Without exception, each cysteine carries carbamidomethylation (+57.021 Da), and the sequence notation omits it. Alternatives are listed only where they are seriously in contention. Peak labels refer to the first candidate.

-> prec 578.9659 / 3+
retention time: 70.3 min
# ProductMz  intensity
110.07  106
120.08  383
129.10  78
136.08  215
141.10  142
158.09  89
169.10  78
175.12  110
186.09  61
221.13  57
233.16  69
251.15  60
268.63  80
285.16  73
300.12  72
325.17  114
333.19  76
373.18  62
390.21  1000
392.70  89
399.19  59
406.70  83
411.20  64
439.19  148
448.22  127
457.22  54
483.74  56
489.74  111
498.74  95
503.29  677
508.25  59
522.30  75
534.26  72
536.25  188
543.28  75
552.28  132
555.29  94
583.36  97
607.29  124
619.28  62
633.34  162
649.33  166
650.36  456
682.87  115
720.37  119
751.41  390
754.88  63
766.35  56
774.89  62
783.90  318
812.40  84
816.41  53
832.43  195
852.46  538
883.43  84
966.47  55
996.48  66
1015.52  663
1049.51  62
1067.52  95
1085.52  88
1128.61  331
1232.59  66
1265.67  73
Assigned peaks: y1 +R = 175.12, y3 +GT = 333.19, y4 +G = 390.21, y5 +I = 503.29, y6 +F = 650.36, y7 +T = 751.41, y8 +T = 852.46, y9 +Y = 1015.52, y10 +L = 1128.61, y11 +H = 1265.67, y11++ = 633.34, y12++ +V = 682.87, y14++ +SD = 783.90, y15++ +P = 832.43, y15+++ = 555.29, b2 +AP = 169.10, b6 = 607.29, b7 +L = 720.37, b8 +Y = 883.43, b10 +TT = 1085.52, b11 +F = 1232.59, y1-NH3 = 158.09, y4-NH3 = 373.18, y14-H2O++ = 774.89, b9-H2O = 966.47, b9-H2O++ = 483.74, b10-H2O = 1067.52, b10-H2O++ = 534.26, a2 = 141.10, internal-HL = 251.15, internal-PSD = 300.12, internal-PSDV = 399.19, internal-SDVH = 439.19, internal-PSDVH = 536.25, internal-PSDVHL = 649.33, imm(H) = 110.07, imm(F) = 120.08, imm(Y) = 136.08
Likeliest peptide: APSDVHLYTTFIGGTR
Certainty: confident
Modified residues: none | Chemical formula: C78H119N21O24 | Theoretical neutral mass: 1733.8737 Da | Error: +1.3 ppm | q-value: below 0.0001 | Taxon: Pisum sativum | Neutral mass: 1733.876 Da

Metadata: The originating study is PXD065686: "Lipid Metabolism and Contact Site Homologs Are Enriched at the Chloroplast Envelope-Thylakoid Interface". Sampled organism(s): Lathyrus oleraceus. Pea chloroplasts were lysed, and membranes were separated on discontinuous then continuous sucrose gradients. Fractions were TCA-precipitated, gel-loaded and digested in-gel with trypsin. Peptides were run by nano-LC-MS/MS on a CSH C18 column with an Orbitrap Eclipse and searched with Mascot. Sample conditions: material: chloroplast membrane fraction; extract: sucrose gradient membrane fraction, in-gel tryptic digest. Protein cleavage by trypsin. MS instrument: Orbitrap Eclipse.